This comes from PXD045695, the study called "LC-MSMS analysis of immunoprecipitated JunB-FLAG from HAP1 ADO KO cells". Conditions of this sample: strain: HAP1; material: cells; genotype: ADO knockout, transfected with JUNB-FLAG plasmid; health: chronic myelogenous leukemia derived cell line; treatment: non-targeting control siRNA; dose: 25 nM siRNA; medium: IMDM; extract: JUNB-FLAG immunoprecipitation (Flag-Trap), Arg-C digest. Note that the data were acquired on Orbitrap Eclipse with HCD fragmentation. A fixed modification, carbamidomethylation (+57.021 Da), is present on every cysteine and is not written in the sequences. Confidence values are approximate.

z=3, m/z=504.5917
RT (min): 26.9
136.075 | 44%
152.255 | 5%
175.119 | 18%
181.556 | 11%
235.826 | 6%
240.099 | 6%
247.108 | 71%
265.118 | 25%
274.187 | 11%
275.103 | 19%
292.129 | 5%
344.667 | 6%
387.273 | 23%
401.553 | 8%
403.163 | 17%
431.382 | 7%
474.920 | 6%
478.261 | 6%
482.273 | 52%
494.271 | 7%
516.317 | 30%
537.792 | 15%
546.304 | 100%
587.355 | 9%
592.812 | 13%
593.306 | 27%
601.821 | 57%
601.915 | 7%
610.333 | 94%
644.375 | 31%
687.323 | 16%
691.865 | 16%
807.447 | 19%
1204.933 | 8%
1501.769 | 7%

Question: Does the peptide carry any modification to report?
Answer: No, none.

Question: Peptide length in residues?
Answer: Peptide length = 12 residues.

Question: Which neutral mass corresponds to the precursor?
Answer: Multiplying (m/z − 1.00728) by 3 gives a neutral mass of 1510.753 Da.

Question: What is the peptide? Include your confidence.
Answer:
#1 EYQQRYGAEIVR: 0.99

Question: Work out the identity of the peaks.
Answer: [(175.119, "y1"), (274.187, "y2"), (387.273, "y3"), (516.317, "y4"), (587.355, "y5"), (644.375, "y6"), (807.447, "y7"), (482.273, "y8++"), (546.304, "y9++"), (610.333, "y10++"), (691.865, "y11++"), (537.792, "y9-NH3++"), (601.821, "y10-NH3++"), (275.103, "b2-H2O"), (403.163, "b3-H2O"), (687.323, "b5-H2O"), (265.118, "a2"), (292.129, "internal YQ"), (136.075, "Imm-Y")]

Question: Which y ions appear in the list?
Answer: y1, y2, y3, y4, y5, y6, y7, y8, y9, y10 and y11.